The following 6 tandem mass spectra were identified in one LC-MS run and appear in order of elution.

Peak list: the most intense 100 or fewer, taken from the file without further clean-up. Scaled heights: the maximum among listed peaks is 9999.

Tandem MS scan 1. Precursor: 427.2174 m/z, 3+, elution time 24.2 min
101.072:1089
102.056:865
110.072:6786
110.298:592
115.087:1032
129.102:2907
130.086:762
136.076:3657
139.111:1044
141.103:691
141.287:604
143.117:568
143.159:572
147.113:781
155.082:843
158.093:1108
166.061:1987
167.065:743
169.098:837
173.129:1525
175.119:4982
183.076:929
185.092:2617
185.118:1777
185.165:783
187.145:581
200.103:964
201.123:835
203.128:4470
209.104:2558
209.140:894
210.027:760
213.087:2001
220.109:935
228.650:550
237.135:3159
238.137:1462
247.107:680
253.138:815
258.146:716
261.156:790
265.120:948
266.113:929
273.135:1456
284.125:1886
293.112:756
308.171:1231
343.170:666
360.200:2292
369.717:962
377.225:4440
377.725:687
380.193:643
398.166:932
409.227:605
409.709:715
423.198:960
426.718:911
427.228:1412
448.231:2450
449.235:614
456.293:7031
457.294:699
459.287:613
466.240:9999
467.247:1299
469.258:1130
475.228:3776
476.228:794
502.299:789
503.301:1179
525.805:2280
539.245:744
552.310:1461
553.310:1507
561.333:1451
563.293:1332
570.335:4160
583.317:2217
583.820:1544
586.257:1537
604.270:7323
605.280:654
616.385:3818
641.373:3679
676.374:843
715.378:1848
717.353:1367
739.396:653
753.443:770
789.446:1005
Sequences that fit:
1. AHVTGPIEDNAR (prob. 99%)
Formula: C53H86N18O19 | Calculated monoisotopic mass: 1278.6317 Da | Intensity explained: 34% | Measured neutral mass: 1278.630 Da
Fragment annotation: 175.12 (y1 +R), 360.20 (y3 +NA), 475.23 (y4 +D), 604.27 (y5 +E), 717.35 (y6 +I), 209.10 (b2 +AH), 308.17 (b3 +V), 409.23 (b4 +T), 466.24 (b5 +G), 563.29 (b6 +P), 676.37 (b7 +I), 158.09 (y1-NH3), 343.17 (y3-NH3), 586.26 (y5-H2O), 448.23 (b5-H2O), 258.15 (internal VTG), 102.06 (imm. E), 110.07 (imm. H), 449.24 (b5-H2O M+1), 467.25 (b5 M+1), 476.23 (y4 M+1)

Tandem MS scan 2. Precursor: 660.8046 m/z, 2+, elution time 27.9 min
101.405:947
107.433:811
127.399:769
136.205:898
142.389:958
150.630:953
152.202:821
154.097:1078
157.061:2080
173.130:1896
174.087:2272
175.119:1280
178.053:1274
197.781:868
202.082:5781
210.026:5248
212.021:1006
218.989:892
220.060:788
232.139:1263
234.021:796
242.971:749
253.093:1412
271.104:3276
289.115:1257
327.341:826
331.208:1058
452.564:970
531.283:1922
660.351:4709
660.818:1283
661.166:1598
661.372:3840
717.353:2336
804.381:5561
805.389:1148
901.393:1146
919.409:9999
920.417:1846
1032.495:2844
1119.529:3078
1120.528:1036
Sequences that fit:
1. NSSIDSGEAEVGR (prob. 99%)
Formula: C51H85N17O24 | Calculated monoisotopic mass: 1319.5953 Da | Intensity explained: 56% | Measured neutral mass: 1319.595 Da
Fragment annotation: 175.12 (y1 +R), 232.14 (y2 +G), 331.21 (y3 +V), 531.28 (y5 +AE), 717.35 (y7 +GE), 804.38 (y8 +S), 919.41 (y9 +D), 1032.50 (y10 +I), 1119.53 (y11 +S), 202.08 (b2 +NS), 289.12 (b3 +S), 901.39 (y9-H2O), 271.10 (b3-H2O), 174.09 (a2), 805.39 (y8 M+1), 920.42 (y9 M+1), 1120.53 (y11 M+1)

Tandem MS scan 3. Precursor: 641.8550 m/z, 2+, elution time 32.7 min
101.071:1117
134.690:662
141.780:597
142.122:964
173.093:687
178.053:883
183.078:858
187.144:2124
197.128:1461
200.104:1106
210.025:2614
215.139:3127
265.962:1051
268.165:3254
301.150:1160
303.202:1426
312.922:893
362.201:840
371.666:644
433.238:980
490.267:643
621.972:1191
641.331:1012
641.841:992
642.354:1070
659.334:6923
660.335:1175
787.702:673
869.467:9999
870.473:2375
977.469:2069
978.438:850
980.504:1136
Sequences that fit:
1. LTAQPLPEASQK (prob. 90%)
Formula: C56H95N15O19 | Calculated monoisotopic mass: 1281.6929 Da | Intensity explained: 67% | Species: Rattus norvegicus | Measured neutral mass: 1281.695 Da
Fragment annotation: 362.20 (y3 +SQK), 433.24 (y4 +A), 659.33 (y6 +PE), 869.47 (y8 +PL), 215.14 (b2 +LT), 980.50 (y9-NH3), 490.27 (y9-H2O^2+), 197.13 (b2-H2O), 268.17 (b3-H2O), 187.14 (a2), 173.09 (internal TA), 200.10 (internal AQ), 301.15 (internal TAQ), 101.07 (imm. Q), 660.34 (y6 M+1), 870.47 (y8 M+1)

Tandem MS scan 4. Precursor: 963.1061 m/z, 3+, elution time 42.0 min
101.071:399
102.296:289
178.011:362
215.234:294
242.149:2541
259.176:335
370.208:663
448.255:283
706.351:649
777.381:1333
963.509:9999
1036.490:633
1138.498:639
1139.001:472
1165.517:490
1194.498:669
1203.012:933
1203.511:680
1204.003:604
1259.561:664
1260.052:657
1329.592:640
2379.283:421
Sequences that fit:
1. GALQIESSEESDQGKYEC[Carbamidomethyl]VATNSAGTR (prob. 90%)
Formula: C116H187N35O49S | Calculated monoisotopic mass: 2886.2938 Da | Intensity explained: 49% | Measured neutral mass: 2886.296 Da
Fragment annotation: 706.35 (y7), 777.38 (y8 +A), 1036.49 (y10 +C[Carbamidomethyl]V), 1165.52 (y11 +E), 1138.50 (y21^2+), 1203.01 (y22^2+ +E), 1259.56 (y23^2+ +I), 242.15 (b3 +GAL), 370.21 (b4 +Q), 1194.50 (y22-NH3^2+), 101.07 (a2), 1139.00 (y21^2+ M+1), 1203.51 (y22^2+ M+1), 1204.00 (y22^2+ M+2), 1260.05 (y23^2+ M+1)

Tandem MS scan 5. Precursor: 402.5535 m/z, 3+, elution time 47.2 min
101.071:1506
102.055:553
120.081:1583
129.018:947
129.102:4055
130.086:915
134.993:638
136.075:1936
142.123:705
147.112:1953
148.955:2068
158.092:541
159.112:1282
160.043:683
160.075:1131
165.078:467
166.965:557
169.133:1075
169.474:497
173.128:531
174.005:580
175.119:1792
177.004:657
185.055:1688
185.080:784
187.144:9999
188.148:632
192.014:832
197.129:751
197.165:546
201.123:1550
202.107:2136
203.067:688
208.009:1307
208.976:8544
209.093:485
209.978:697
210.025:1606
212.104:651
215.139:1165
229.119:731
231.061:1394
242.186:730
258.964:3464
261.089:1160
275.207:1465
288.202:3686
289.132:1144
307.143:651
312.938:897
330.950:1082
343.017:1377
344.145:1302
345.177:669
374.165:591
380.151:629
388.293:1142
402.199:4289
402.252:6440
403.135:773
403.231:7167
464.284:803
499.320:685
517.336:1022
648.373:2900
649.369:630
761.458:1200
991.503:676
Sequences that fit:
1. TIDDIMELKK (prob. 99%)
Formula: C52H92N12O18S | Calculated monoisotopic mass: 1204.6373 Da | Intensity explained: 28% | Measured neutral mass: 1204.639 Da
Fragment annotation: 147.11 (y1 +K), 275.21 (y2 +K), 388.29 (y3 +L), 517.34 (y4 +E), 648.37 (y5 +M), 761.46 (y6 +I), 991.50 (y8 +DD), 215.14 (b2 +TI), 129.10 (y1-H2O), 130.09 (y1-NH3), 499.32 (y4-H2O), 197.13 (b2-H2O), 187.14 (a2), 344.15 (internal IDD), 102.06 (imm. E), 188.15 (a2 M+1)

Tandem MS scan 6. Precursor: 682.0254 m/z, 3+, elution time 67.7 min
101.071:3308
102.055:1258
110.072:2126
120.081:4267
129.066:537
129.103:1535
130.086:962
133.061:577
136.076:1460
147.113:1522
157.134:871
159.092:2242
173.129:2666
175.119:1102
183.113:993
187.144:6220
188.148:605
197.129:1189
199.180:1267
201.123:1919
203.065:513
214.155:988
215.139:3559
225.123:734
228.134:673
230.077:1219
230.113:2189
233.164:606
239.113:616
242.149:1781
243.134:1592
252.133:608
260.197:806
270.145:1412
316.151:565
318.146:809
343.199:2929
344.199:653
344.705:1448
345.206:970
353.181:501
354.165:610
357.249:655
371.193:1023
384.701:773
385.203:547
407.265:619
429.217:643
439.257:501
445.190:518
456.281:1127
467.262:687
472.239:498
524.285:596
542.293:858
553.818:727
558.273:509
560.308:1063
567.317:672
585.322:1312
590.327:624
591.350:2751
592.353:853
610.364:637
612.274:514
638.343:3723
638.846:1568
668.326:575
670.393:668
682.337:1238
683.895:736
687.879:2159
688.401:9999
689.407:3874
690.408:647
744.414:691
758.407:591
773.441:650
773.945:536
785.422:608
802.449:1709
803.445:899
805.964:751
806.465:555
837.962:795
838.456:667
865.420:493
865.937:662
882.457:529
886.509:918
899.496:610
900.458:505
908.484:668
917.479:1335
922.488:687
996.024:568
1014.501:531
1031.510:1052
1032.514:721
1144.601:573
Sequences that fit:
1. TLQIEISDINDNPPSFLK (prob. 99%)
Formula: C91H146N22O31 | Calculated monoisotopic mass: 2043.0524 Da | Intensity explained: 62% | Species: Rattus norvegicus | Measured neutral mass: 2043.054 Da
Fragment annotation: 147.11 (y1 +K), 260.20 (y2 +L), 407.27 (y3 +F), 591.35 (y5 +PS), 688.40 (y6 +P), 344.71 (y6^2+), 802.45 (y7 +N), 917.48 (y8 +D), 1031.51 (y9 +N), 1144.60 (y10 +I), 215.14 (b2 +TL), 343.20 (b3 +Q), 456.28 (b4 +I), 585.32 (b5 +E), 900.46 (b8 +ISD), 129.10 (y1-H2O), 130.09 (y1-NH3), 670.39 (y6-H2O), 785.42 (y7-NH3), 1014.50 (y9-NH3), 197.13 (b2-H2O), 439.26 (b4-NH3), 567.32 (b5-H2O), 882.46 (b8-H2O), 187.14 (a2), 173.13 (internal IS-CO), 183.11 (internal IS-H2O), 201.12 (internal IS), 203.07 (internal SD), 214.16 (internal LQ-CO), 225.12 (internal IE-H2O), 228.13 (internal IN), 230.08 (internal ND), 242.15 (internal LQ), 243.13 (internal IE), 316.15 (internal ISD), 353.18 (internal QIE-H2O), 371.19 (internal QIE), 445.19 (internal EISD), 101.07 (imm. Q), 102.06 (imm. E), 120.08 (imm. F), 188.15 (a2 M+1), 344.20 (b3 M+1), 345.21 (y6^2+ M+1), 592.35 (y5 M+1), 689.41 (y6 M+1), 690.41 (y6 M+2), 1032.51 (y9 M+1)

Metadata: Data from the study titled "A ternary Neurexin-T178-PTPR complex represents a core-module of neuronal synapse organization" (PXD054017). The study covers Mus musculus and Rattus norvegicus. Sample details: genotype: T178B knockdown (shRNA); treatment: affinity purification with anti-PTPRS; method: Q Exactive HF-X, HCD top25. Proteins were subjected to digestion with trypsin.